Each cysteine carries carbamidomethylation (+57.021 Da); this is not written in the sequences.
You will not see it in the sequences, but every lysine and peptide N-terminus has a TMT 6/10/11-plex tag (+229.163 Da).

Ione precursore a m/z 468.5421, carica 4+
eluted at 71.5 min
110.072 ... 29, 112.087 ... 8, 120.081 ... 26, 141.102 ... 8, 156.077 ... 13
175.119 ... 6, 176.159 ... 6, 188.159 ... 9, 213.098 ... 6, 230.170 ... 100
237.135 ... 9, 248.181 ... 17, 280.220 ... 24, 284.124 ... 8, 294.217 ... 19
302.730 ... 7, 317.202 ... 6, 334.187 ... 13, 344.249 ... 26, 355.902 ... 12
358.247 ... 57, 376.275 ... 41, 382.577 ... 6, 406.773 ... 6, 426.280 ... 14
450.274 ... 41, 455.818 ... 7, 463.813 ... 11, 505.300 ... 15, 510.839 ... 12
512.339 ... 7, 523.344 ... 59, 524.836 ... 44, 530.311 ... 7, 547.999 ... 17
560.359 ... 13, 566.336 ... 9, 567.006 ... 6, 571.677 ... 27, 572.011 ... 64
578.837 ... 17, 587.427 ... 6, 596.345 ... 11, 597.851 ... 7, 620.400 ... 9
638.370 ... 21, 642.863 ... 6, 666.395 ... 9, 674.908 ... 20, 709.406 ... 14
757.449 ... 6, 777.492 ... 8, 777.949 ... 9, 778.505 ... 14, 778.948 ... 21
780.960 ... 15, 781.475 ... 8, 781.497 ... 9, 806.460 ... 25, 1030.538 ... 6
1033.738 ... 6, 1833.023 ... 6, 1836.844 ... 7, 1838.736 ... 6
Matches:
#1 KQPPRPADFK | 99%
Chemical formula: C78[13C]12H146N19[15N]3O20
Bond coverage: 8 of 9
Protein match: Ras-related protein Rab-12 (Rab12, P35283)
Precursor neutral mass: 1870.139 Da
Residues the ladder does not order: P4-R5
Peaks accounted for: Imm-R-17 112.087 | Imm-F 120.081 | cleaved tag 230.170 | internal-PAD 284.124 | b1^2+ 294.217 | b5^3+ 355.902 | b2^2+ 358.247 | y1 376.275 | b3^2+ 406.773 | b8^3+ 450.274 | y2 523.344 | b5-17^2+ 524.836 | y7^2+ 530.311 | y8^2+ 578.837 | b1 587.427 | y3 638.370 | y9^2+ 642.863 | b8-17^2+ 666.395 | b8^2+ 674.908 | y4 709.406 | y5 806.460

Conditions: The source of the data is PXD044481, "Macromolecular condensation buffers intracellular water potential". Organism(s): Mus musculus. The sample: material: primary lung fibroblasts; tmt channels: control, hypoosmotic, hyperosmotic, low temperature, high temperature (duplicates) mixed in one run. Digestion was done with trypsin. Mass spectrometer: Q Exactive. Fragmentation method: HCD.